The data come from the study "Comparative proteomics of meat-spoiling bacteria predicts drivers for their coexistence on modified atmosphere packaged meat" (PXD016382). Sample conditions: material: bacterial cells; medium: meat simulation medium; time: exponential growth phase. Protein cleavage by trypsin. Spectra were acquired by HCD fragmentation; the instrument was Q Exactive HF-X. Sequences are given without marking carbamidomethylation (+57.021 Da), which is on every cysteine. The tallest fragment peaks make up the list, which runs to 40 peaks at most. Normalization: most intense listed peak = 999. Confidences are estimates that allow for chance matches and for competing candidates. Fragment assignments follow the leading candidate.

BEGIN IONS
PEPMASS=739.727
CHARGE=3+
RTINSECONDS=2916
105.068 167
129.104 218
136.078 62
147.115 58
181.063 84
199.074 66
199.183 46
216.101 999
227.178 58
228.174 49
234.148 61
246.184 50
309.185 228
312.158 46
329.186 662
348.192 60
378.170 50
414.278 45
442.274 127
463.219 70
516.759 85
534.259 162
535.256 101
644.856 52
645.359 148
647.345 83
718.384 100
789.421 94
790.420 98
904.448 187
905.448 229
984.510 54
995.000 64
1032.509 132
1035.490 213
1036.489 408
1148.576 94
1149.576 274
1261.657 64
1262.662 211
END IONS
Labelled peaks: -
Candidates: not identified
Neutral mass: 2216.159 Da